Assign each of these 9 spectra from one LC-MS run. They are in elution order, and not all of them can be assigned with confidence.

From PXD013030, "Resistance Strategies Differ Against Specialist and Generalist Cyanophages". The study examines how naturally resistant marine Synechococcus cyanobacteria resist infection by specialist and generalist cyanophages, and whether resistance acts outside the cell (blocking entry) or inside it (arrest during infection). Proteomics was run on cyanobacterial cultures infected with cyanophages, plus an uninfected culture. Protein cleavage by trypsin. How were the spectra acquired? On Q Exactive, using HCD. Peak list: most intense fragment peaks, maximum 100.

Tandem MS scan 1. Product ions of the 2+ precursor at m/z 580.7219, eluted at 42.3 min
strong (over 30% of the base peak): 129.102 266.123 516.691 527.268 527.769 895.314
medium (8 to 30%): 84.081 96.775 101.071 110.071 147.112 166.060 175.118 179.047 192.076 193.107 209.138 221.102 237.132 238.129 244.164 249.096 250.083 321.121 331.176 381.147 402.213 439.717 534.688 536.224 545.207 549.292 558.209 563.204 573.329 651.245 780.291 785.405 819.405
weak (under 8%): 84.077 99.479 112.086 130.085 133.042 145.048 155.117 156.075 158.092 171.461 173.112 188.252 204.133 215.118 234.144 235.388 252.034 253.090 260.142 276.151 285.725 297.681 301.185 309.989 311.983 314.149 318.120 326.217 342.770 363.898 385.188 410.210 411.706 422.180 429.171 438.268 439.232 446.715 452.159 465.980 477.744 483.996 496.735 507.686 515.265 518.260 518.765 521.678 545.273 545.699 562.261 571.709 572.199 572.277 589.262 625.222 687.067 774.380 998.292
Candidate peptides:
1. [Carbamidomethyl]-AHDEDNSC[Carbamidomethyl]R: 0.40
2. AH[Carbamidomethyl]DEDNSC[Carbamidomethyl]R: 0.30
Explained peaks (top candidate):
- 101.071: a1
- 110.071: imm. H
- 112.086: imm. R-NH3
- 133.042: imm. C(cam)
- 158.092: y1-NH3
- 175.118: y1
- 238.129: a2
- 266.123: b2
- 318.120: y2-NH3
- 381.147: b3
- 422.180: y3
- 507.686: y8-H2O^2+
- 516.691: y8^2+
- 536.224: y4
- 571.709: precursor-H2O^2+
- 572.199: precursor-NH3^2+
- 625.222: b5
- 651.245: y5
- 780.291: y6
- 895.314: y7

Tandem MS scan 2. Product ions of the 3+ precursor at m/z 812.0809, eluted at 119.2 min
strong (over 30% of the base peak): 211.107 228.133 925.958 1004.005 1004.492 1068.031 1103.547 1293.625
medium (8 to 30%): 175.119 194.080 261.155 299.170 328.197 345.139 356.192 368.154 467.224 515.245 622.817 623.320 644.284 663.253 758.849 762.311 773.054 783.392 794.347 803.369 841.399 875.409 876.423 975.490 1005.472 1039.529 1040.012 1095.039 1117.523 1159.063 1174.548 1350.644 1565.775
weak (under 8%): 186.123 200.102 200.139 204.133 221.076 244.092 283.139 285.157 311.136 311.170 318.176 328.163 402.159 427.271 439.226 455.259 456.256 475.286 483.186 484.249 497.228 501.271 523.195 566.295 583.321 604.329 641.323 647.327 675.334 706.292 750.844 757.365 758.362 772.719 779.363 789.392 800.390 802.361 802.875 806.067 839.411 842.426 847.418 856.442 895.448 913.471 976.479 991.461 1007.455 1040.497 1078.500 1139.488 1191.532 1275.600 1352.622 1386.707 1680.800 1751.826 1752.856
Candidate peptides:
1. VQAGAGVVADSK[Carboxymethyl]PTAEYQETLNK: 0.40
Explained peaks:
- 200.102: int AGA
- 200.139: a2
- 211.107: b2-NH3
- 228.133: b2
- 261.155: y2
- 285.157: int GAGV
- 299.170: b3
- 328.163: int QAGA
- 328.197: a4
- 356.192: b4
- 439.226: y7-H2O^2+
- 456.256: a6
- 467.224: b6-NH3
- 475.286: y4
- 484.249: b6
- 566.295: b7-NH3
- 583.321: b7
- 604.329: y5
- 806.067: precursor-H2O^3+
- 841.399: y14^2+
- 895.448: y7
- 1004.492: y18^2+
- 1007.455: y8-NH3
- 1040.012: y19^2+
- 1078.500: y9-NH3
- 1095.039: y21-H2O^2+
- 1159.063: y22-H2O^2+
- 1293.625: y11

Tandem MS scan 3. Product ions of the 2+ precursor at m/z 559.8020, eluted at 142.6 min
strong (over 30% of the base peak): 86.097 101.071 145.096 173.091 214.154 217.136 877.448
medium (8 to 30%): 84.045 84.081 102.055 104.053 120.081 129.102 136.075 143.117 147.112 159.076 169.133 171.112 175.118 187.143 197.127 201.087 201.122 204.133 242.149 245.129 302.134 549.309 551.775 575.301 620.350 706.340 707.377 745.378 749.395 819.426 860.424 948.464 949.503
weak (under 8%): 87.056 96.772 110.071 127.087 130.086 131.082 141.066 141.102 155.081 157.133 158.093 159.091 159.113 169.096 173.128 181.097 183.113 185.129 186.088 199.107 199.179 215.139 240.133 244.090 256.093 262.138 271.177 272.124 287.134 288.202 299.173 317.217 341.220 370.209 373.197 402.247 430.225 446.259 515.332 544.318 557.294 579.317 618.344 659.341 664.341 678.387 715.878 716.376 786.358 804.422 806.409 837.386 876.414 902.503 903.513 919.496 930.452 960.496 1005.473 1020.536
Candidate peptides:
1. [Carbamidomethyl]-ALQEAFNLR: 0.65
Explained peaks:
- 84.045: imm. E-H2O
- 86.097: imm. L/I
- 87.056: imm. N
- 101.071: a1
- 102.055: imm. E
- 120.081: imm. F
- 158.093: y1-NH3
- 175.118: y1
- 214.154: a2
- 242.149: b2
- 271.177: y2-NH3
- 288.202: y2
- 370.209: b3
- 402.247: y3
- 430.225: y7-H2O^2+
- 549.309: y4
- 620.350: y5
- 749.395: y6
- 860.424: y7-NH3
- 877.448: y7

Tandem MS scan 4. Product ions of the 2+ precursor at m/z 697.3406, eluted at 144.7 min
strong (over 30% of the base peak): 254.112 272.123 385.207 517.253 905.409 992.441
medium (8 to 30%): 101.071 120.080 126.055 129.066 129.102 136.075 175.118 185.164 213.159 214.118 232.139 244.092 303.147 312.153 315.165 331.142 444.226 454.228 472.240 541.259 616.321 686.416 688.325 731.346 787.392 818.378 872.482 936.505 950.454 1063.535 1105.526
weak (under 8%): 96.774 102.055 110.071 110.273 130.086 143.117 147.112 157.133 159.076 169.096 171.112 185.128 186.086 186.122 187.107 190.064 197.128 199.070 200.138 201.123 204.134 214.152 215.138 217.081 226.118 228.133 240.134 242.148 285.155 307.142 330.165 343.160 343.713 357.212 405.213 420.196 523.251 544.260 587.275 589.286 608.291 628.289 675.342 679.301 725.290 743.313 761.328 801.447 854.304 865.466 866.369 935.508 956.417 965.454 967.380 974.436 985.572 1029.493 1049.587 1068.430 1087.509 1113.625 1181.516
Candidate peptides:
1. [Carbamidomethyl]-C[Carbamidomethyl]LIYVTPDAER: 0.35
Explained peaks:
- 102.055: imm. E
- 136.075: imm. Y
- 175.118: y1
- 190.064: a1
- 303.147: a2
- 331.142: b2
- 444.226: b3
- 587.275: y5
- 688.325: y6
- 787.392: y7
- 950.454: y8
- 1063.535: y9

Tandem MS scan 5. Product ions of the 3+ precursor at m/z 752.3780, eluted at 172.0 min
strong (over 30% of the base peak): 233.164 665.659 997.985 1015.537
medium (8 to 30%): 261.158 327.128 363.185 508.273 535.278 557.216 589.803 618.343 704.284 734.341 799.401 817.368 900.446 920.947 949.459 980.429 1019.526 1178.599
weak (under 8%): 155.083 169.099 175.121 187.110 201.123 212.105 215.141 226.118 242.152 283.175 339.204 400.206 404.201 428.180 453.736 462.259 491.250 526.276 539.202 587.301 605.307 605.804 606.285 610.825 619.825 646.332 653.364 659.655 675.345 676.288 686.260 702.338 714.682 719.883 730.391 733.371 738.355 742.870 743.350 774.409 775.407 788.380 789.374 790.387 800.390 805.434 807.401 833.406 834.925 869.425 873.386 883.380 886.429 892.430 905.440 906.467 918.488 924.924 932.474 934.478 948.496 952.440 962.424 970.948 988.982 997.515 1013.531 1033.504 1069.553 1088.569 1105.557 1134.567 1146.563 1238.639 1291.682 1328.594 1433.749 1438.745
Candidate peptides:
1. IFPGGDTEFLYPK[Carbamidomethyl]DGVVSEK: 0.70
2. IFPGGDTEFLYPKD[Carbamidomethyl]GVVSEK: 0.05
Explained peaks (top candidate):
- 233.164: a2
- 261.158: b2
- 283.175: int PK[Carbamidomethyl]
- 327.128: int PGGD
- 363.185: y3
- 462.259: y4
- 491.250: int TEFL
- 508.273: y9^2+
- 557.216: int PGGDTE
- 589.803: y10^2+
- 618.343: y6
- 653.364: int PK[Carbamidomethyl]DGVV
- 665.659: y18^3+
- 714.682: y19^3+
- 719.883: y12^2+
- 733.371: y7
- 789.374: a8
- 817.368: b8
- 834.925: y14^2+
- 892.430: y15^2+
- 918.488: y8
- 920.947: y16^2+
- 949.459: y17^2+
- 988.982: y18-H2O^2+
- 997.985: y18^2+
- 1015.537: y9
- 1178.599: y10
- 1291.682: y11
- 1438.745: y12

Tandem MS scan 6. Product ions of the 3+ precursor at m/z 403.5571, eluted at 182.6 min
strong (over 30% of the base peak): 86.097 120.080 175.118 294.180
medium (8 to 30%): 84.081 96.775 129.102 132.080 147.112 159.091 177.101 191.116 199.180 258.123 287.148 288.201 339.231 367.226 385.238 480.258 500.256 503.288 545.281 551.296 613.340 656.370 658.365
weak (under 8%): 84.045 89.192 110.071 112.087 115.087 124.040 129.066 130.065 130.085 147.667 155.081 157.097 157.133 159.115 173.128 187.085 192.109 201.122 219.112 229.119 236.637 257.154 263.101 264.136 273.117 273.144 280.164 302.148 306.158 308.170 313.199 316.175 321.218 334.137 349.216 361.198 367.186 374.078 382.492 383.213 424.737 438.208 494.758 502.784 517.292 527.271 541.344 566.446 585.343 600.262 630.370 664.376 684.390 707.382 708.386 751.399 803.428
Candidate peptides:
1. [Carbamidomethyl]-FRPSLAWFK: 0.85
Mods: carbamidomethylation on the N-terminus
Calculated monoisotopic mass: 1207.6502 Da
Share of listed intensity explained: 50%
Explained peaks:
- 84.081: imm. K-NH3
- 86.097: imm. L/I
- 112.087: imm. R-NH3
- 120.080: imm. F
- 129.102: y1-H2O
- 130.085: y1-NH3
- 147.112: y1
- 159.091: imm. W
- 173.128: int SL-CO
- 177.101: a1
- 201.122: int SL
- 258.123: int AW
- 264.136: b4-H2O^2+
- 273.144: b4^2+
- 294.180: y2
- 361.198: b2
- 424.737: y7^2+
- 480.258: y3
- 502.784: y8^2+
- 527.271: b4-H2O
- 545.281: b4
- 551.296: y4
- 630.370: a5
- 658.365: b5
- 664.376: y5

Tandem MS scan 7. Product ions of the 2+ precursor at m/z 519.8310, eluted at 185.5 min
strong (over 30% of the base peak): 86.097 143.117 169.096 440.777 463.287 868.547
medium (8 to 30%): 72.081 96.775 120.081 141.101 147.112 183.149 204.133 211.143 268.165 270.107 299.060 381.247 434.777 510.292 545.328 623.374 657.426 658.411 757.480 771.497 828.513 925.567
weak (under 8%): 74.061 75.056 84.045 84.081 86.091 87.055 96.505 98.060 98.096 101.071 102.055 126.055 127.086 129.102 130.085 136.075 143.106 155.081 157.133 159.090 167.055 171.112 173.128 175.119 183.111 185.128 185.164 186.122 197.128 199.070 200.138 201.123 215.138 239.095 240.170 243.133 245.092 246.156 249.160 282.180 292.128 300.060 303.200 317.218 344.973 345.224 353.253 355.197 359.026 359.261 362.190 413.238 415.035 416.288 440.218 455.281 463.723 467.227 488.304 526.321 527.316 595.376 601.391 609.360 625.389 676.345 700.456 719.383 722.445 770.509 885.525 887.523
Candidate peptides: no reliable match

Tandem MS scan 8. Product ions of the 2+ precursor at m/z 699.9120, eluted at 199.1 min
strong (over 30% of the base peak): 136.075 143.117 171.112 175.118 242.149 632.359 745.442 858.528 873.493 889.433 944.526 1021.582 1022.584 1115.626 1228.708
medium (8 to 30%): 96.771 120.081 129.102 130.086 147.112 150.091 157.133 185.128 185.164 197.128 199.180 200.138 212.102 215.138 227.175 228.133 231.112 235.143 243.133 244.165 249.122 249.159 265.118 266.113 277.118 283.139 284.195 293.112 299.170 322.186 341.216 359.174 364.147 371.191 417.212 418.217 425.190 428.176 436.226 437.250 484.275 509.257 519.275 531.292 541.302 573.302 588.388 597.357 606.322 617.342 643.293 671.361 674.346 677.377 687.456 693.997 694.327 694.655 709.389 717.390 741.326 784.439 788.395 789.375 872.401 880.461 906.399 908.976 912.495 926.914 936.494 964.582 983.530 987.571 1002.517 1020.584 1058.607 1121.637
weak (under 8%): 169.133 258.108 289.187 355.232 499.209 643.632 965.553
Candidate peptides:
1. AVLGAELILTEAAK: 0.99
Mods: none
Calculated monoisotopic mass: 1397.8130 Da
Share of listed intensity explained: 34%
Explained peaks:
- 129.102: y1-H2O
- 130.086: y1-NH3
- 143.117: a2
- 147.112: y1
- 171.112: b2
- 200.138: y2-H2O
- 242.149: int LGA
- 258.108: int GAE
- 284.195: b3
- 289.187: y3
- 341.216: b4
- 371.191: int LGAE
- 519.275: y5
- 541.302: b6
- 632.359: y6
- 745.442: y7
- 858.528: y8
- 987.571: y9
- 1058.607: y10
- 1115.626: y11
- 1228.708: y12

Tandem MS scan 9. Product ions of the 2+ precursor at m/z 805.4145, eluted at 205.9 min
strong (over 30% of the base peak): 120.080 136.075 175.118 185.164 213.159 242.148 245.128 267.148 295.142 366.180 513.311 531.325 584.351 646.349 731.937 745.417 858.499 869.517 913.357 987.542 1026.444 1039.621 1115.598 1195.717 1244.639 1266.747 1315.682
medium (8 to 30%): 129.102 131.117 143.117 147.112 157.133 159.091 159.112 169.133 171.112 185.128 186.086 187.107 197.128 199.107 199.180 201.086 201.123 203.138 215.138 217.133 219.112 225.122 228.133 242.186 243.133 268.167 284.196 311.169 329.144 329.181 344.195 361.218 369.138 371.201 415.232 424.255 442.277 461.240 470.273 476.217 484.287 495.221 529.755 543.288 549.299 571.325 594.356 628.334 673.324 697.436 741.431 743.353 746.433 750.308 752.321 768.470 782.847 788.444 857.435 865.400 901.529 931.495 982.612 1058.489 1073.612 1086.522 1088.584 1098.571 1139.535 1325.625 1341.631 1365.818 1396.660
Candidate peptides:
1. VLAWILYC[Carbamidomethyl]NDVDK with an M+1 precursor: 0.85
Mods: carbamidomethylation on C8
Calculated monoisotopic mass: 1607.8018 Da
Share of listed intensity explained: 14%
Explained peaks:
- 129.102: y1-H2O
- 136.075: imm. Y
- 147.112: y1
- 159.091: imm. W
- 185.164: a2
- 213.159: b2
- 284.196: b3
- 442.277: a4
- 470.273: b4
- 750.308: y6
- 913.357: y7
- 1026.444: y8
- 1139.535: y9
- 1325.625: y10
- 1396.660: y11